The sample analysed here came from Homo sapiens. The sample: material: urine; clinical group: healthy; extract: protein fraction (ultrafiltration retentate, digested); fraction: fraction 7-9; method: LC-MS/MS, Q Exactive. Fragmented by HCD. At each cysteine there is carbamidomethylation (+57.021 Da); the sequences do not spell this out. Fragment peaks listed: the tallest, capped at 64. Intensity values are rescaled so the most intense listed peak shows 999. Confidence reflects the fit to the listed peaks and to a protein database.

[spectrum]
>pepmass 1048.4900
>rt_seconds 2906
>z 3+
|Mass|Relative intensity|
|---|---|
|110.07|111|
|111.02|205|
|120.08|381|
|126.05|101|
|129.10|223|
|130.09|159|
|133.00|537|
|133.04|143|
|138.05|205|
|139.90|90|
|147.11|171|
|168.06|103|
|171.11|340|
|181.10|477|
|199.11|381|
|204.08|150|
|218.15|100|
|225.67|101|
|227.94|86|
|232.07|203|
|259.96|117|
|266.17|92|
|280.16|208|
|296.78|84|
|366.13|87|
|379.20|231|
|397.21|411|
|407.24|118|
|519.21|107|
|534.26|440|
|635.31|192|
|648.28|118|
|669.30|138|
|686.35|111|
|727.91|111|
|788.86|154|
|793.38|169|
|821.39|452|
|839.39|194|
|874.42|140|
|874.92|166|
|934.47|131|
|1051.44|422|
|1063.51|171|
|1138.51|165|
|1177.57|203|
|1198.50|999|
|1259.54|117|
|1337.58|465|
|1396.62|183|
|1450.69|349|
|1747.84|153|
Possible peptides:
#1 ACQPFHFYFPTPTVLCNEIWTHSYK: 99%
PTMs: only the fixed ones | Chemical formula: C148H203N35O38S2 | Calculated monoisotopic mass: 3142.4470 Da | Error: +0.4 ppm | Bonds covered: 15 of 24 | Order not shown by the fragments: A1-C2, Q3-Y8, P12-V14, S23-Y24
Interpreted peaks: 110.07 = immonium H | 120.08 = immonium F | 129.10 = y1-H2O | 130.09 = y1-NH3 | 133.04 = immonium C(cam) | 147.11 = y1 | 199.11 = y3++ | 232.07 = b2 | 379.20 = y3-H2O | 397.21 = y3 | 534.26 = y4 | 635.31 = y5 | 648.28 = b10++ | 669.30 = y10++ | 788.86 = b13-H2O++ | 821.39 = y6 | 839.39 = int(PFHFYF) | 874.42 = y14++ | 874.92 = y14++ 13C | 934.47 = y7 | 1051.44 = b8 | 1063.51 = y8 | 1177.57 = y9 | 1198.50 = b9 | 1337.58 = y10 | 1396.62 = b11 | 1450.69 = y11 | 1747.84 = y14